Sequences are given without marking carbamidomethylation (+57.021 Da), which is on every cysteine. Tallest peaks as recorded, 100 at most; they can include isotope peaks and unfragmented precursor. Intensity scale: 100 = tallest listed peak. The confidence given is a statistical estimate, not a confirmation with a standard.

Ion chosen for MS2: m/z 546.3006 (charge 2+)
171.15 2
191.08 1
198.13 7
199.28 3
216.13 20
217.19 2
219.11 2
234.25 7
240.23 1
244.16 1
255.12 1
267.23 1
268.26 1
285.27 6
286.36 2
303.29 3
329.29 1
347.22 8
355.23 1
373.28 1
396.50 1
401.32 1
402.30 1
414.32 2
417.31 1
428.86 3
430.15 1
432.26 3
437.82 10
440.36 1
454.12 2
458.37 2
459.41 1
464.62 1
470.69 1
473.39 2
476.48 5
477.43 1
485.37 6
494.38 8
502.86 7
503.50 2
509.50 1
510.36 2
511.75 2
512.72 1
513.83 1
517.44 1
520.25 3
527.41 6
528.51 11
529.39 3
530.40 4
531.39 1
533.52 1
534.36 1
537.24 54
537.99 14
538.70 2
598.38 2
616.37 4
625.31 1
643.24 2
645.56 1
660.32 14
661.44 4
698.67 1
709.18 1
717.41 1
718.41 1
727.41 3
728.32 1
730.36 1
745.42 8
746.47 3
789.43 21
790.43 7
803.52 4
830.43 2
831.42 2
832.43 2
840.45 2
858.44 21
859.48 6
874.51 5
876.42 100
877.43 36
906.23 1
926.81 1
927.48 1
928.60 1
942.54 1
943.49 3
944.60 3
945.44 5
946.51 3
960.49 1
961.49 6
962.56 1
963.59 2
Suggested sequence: SKSELAEISK (high)
Calculated mass: 1090.5870 Da
Mass error: -0.3 ppm
Intensity explained: 67%
Peak labels:
ion	m/z
y2	234.25
y3	347.22
y6	660.32
y7	789.43
y8	876.42
y9 2+	502.86
b2	216.13
b3	303.29
b4	432.26
b6	616.37
b7	745.42
b8	858.44
b9	945.44
b2-H2O	198.13
b3-H2O	285.27
b4-H2O	414.32
b5-H2O	527.41
b7-H2O	727.41
a8	830.43
precursor-H2O 2+	537.24
y6 isotope	661.44
b7 isotope	746.47
y7 isotope	790.43
y8 isotope	877.43
b9 isotope	946.51

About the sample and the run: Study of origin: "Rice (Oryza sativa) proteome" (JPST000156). The specimen is from Oryza sativa. Recorded for this sample: material: undifferentiated cultured cells; extract: tryptic digest. The proteins were cleaved with trypsin. Acquisition instrument: LTQ Orbitrap. Fragment tolerance: 0.5 m/z.